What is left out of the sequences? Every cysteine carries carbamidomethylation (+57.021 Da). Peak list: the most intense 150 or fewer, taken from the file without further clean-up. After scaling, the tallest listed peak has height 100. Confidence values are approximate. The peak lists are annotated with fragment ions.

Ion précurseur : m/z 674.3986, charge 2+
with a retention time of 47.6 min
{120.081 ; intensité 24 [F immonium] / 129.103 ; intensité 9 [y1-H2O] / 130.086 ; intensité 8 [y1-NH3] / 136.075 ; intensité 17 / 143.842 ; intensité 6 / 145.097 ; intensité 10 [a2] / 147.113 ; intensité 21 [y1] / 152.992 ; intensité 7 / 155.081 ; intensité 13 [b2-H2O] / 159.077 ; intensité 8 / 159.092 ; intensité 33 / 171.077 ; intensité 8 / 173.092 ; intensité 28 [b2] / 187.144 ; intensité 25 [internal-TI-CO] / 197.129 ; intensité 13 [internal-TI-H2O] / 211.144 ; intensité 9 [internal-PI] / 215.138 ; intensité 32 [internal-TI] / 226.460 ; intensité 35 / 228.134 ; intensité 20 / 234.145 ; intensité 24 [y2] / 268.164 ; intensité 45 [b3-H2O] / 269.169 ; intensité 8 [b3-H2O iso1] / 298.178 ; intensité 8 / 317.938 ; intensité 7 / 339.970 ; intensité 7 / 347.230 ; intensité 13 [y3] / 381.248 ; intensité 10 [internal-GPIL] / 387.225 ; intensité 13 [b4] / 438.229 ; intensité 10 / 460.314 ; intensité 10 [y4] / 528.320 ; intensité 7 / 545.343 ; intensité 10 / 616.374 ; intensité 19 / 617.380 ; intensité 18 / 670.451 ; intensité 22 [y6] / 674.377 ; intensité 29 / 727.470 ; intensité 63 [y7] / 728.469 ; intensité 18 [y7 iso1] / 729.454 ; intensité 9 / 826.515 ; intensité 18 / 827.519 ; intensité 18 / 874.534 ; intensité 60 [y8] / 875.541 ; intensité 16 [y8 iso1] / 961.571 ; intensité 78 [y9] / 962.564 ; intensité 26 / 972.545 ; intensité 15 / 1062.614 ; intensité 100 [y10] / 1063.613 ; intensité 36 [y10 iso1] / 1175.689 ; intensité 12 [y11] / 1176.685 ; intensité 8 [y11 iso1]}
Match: ATITSFGPILLSK
Estimated confidence: very strong, 99%
Modifications: none; Error: +1.3 ppm; Matched intensity: 68%; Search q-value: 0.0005

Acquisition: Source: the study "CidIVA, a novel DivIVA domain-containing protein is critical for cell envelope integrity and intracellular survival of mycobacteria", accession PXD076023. The study examines the function of DivIVA-domain proteins of Mycobacterium smegmatis, here the interaction partners of Msm5083 in lipid biogenesis. Anti-FLAG immunoprecipitates from a strain expressing 3XFLAG-tagged Msm5083 and from a control strain carrying the empty 3XFLAG vector, both grown 12 h, were compared in four biological replicates each. Experimental condition: organism: Mycobacterium smegmatis; material: cell lysate immunoprecipitate; treatment: anti-FLAG pull-down; time: 12 h growth. Protease for the digest: trypsin. Note that the data were acquired on orbitrap with HCD fragmentation.